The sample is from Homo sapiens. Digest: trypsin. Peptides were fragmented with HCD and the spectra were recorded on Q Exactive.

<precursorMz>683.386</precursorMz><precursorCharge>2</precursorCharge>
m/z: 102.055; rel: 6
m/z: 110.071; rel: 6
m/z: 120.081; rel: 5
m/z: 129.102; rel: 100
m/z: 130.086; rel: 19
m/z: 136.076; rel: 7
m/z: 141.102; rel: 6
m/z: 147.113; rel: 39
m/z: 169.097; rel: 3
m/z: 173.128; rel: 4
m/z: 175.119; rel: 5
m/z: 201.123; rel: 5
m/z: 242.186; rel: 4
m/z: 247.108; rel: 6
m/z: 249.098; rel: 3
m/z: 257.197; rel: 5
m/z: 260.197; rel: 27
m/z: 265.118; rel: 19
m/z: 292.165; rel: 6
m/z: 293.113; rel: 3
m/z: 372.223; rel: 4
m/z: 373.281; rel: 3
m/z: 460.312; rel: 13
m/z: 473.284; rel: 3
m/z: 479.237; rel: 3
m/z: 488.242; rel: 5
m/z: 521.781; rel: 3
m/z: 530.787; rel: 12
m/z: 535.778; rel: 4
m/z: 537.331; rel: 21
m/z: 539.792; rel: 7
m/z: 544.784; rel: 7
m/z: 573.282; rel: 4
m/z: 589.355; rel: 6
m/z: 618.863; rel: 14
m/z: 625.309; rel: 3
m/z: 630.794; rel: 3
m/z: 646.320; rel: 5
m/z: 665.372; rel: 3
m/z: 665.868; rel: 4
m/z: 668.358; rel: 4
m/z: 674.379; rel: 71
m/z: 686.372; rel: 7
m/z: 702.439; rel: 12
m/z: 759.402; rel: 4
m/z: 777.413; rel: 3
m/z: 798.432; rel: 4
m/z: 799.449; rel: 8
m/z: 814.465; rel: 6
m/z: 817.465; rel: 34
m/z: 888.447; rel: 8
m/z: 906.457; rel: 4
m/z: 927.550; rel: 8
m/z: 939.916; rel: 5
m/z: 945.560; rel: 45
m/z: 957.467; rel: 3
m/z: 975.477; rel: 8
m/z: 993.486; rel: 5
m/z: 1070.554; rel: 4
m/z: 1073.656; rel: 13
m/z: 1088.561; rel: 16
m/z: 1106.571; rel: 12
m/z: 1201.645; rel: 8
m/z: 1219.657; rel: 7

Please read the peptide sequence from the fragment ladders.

In neutral form, the 2+ precursor at m/z 683.386 has a mass of 1364.757 Da.

We read the y series from the C-terminus, starting from water plus a proton (19.018):
y1 147.113: +128.095 = K
y2 260.197: +113.084 = L/I
y3 373.281: +113.084 = L/I
y4 460.312: +87.031 = S
y5 589.355: +129.043 = E
y6 702.439: +113.084 = L/I
y7 817.465: +115.026 = D
y8 945.560: +128.095 = K
y9 1073.656: +128.096 = K
From the last y ion to the whole peptide (MH+): 292.11 = possibly E + Y

b series from the N-terminal end, starting value H+ (1.007):
b2 293.113: +292.106 = possibly E + Y
b? 777.413: +484.300 = unidentified residues
b? 906.457: +129.044 = E
b? 993.486: +87.029 = S
b? 1106.571: +113.085 = L/I
b? 1219.657: +113.086 = L/I
Last b ion to MH+ minus water: 128.10 = K

Putting the steps together: [292.106 Da]KKDLESLLK. This is not a full sequence. L stands for leucine or isoleucine, which have the same mass.

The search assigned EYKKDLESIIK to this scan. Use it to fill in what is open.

EY accounts for the 292.106 gap (calc. 292.106).
The whole peptide comes to 1364.755 Da, against 1364.757 measured.

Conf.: 99%
Labelled peaks: 129.10 = y1-H2O; 674.38 = prec-H2O^2+; 945.56 = y8; 147.11 = y1; 817.47 = y7; 260.20 = y2; 537.33 = y9^2+; 130.09 = y1-NH3; 265.12 = a2; 1088.56 = b9-H2O; 618.86 = y10^2+; 1073.66 = y9; 460.31 = y4; 702.44 = y6; 1106.57 = b9; 888.45 = b7-H2O; 799.45 = y7-H2O; 975.48 = b8-H2O; 1201.65 = b10-H2O; 927.55 = y8-H2O; 136.08 = Imm-Y; 544.78 = b9-H2O^2+; 1219.66 = b10; 292.17 = int YK; 102.06 = a1; 589.36 = y5; 993.49 = b8; 646.32 = b5-H2O; 488.24 = b8-H2O^2+; 257.20 = int KK; 201.12 = int SI; 372.22 = int KKD; 906.46 = b7; 759.40 = b6-H2O; 242.19 = y2-H2O; 173.13 = int SI-CO; 293.11 = b2; 373.28 = y3; 473.28 = y8^2+; 777.41 = b6